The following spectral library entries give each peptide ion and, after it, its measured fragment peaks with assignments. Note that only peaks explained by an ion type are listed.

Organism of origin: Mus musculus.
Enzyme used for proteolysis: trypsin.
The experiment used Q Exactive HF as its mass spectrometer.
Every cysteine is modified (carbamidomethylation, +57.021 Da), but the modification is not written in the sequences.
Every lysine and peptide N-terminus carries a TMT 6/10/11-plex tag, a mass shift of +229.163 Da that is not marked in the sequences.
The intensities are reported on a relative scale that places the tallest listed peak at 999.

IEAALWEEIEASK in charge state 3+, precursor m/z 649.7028
> 102.056|201 immonium E
> 159.092|775 immonium W
> 215.139|94 EI-CO internal
> 230.170|401 whole tag
> 231.098|35 EE-CO internal
> 241.082|75 EE-H2O internal
> 243.134|58 EI internal
> 259.093|98 EE internal
> 288.134|28 WE-CO internal
> 315.260|48 a(1)
> 316.129|87 WE internal
> 343.254|94 b(1)
> 376.276|361 y(1)
> 444.302|24 a(2)
> 445.172|28 WEE internal
> 463.308|415 y(2)
> 472.298|146 b(2)
> 515.340|28 a(3)
> 516.338|32 y(3)-H2O
> 534.346|423 y(3)
> 543.335|296 b(3)
> 586.380|62 a(4)
> 614.372|836 b(4)
> 645.378|89 y(4)-H2O
> 663.388|357 y(4)
> 699.462|73 a(5)
> 727.456|999 b(5)
> 776.473|85 y(5)
> 885.538|65 a(6)
> 905.518|40 y(6)
> 913.531|204 b(6)
> 1042.579|103 b(7)
> 1171.621|91 b(8)
Match probability: 0.99

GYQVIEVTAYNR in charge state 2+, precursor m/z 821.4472
> 101.072|43 immonium Q
> 102.055|51 immonium E
> 112.087|77 immonium R-NH3
> 136.076|310 immonium Y
> 158.093|86 y(1)-NH3
> 175.119|328 y(1)
> 183.113|50 VT-H2O internal
> 201.123|47 VT internal
> 230.170|999 whole tag
> 243.134|80 IE internal
> 259.197|103 a(1)
> 272.136|145 y(2)-NH3
> 287.192|230 b(1)
> 292.129|79 YQ internal
> 422.260|212 a(2)
> 435.199|68 y(3)-NH3
> 450.255|192 b(2)
> 523.263|71 y(4)
> 550.319|138 a(3)
> 578.315|475 b(3)
> 624.311|67 y(5)
> 649.388|107 a(4)
> 677.383|507 b(4)
> 723.380|173 y(6)
> 790.468|202 b(5)
> 852.424|72 y(7)
> 891.512|61 a(6)
> 919.510|339 b(6)
> 965.507|116 y(8)
> 1018.576|89 b(7)
> 1064.570|85 y(9)
> 1119.626|50 b(8)
> 1192.637|49 y(10)
Match probability: 0.99

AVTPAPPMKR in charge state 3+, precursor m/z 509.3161
> 175.119|125 y(1)
> 230.170|999 whole tag
> 273.213|134 a(1)
> 301.207|182 b(1)
> 372.281|97 a(2)
> 400.276|274 b(2)
> 420.752|37 y(5)-NH3++
> 429.266|125 y(5)++
> 473.329|374 a(3)
> 483.313|88 b(3)-H2O
> 501.325|270 b(3)
> 513.312|72 y(7)++
> 641.424|53 a(5)
> 669.415|118 b(5)
> 743.443|74 y(4)-NH3
> 760.474|69 y(4)
> 840.500|84 y(5)-NH3
> 857.522|82 y(5)
> 1025.615|116 y(7)
Match probability: 0.99

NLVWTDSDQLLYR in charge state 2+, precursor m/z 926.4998
> 101.072|120 immonium Q
> 112.087|55 immonium R-NH3
> 136.076|259 immonium Y
> 158.093|97 y(1)-NH3
> 159.092|81 immonium W
> 175.119|422 y(1)
> 230.170|999 whole tag
> 242.150|77 QL internal
> 244.093|84 DQ internal
> 316.218|164 a(1)
> 321.156|108 y(2)-NH3
> 331.125|78 SDQ internal
> 338.182|76 y(2)
> 344.213|729 b(1)
> 429.303|356 a(2)
> 434.241|52 y(3)-NH3
> 451.267|51 y(3)
> 457.297|579 b(2)
> 528.372|94 a(3)
> 556.366|469 b(3)
> 675.379|59 y(5)-NH3
> 692.410|480 y(5)
> 742.447|124 b(4)
> 843.496|50 b(5)
> 894.470|295 y(7)
> 958.514|83 b(6)
> 1009.495|55 y(8)
> 1110.544|92 y(9)
> 1160.582|99 b(8)
> 1288.643|52 b(9)
> 1296.619|115 y(10)
> 1395.690|68 y(11)
Match probability: 0.99